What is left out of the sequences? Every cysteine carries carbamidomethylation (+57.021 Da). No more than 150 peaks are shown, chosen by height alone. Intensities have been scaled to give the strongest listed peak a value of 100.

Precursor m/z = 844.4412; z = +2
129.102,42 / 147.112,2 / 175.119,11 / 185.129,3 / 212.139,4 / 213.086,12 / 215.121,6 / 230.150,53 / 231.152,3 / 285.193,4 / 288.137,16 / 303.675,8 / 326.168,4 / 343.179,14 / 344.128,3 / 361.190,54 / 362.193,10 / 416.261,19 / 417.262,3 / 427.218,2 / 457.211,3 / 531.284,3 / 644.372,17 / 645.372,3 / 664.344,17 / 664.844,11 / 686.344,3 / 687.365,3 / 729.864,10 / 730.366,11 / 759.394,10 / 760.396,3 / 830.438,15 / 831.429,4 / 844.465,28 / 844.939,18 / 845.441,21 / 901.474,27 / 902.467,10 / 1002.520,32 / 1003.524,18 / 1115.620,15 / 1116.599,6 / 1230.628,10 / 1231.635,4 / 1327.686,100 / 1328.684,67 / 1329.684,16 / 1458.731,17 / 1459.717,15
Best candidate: TKMPDLTAADLDAAVR
Estimated confidence: confident, 99%
PTMs: none
Molecular formula: C71H122N20O25S
Monoisotopic mass: 1686.8611 Da
Mass error: +4.0 ppm
Annotated peaks:
y13	1327.686
y13 iso1	1328.684
b3	361.190
b2	230.150
y10	1002.520
y9	901.474
y4	416.261
y10 iso1	1003.524
y6	644.372
y13++	664.344
y14	1458.731
y13 iso2	1329.684
y8	830.438
b3-H2O	343.179
internal PD	213.086
y13++ iso1	664.844
y14++ iso1	730.366
y1	175.119
y14++	729.864
y7	759.394
b3 iso1	362.193
y12	1230.628
y12 iso1	1231.635
internal PDL	326.168
b2-H2O	212.139
y6 iso1	645.372
y5	531.284
y4 iso1	417.262
y7 iso1	760.396
b2 iso1	231.152
internal MPD	344.128
internal MPDL	457.211
internal PDLT	427.218

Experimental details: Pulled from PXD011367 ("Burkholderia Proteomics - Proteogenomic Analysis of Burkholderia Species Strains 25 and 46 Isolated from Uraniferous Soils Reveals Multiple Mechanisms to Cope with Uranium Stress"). organism=Burkholderia sp. H5.7(2011). Experimental condition: strain: SRS-46; genome: SAMN08567954; material: cells; treatment: uranyl nitrate; dose: 1000 µM uranium; time: 1 day; medium: 4 M medium with 0.04% yeast extract. Protease for the digest: trypsin. Analysis was carried out on Q Exactive.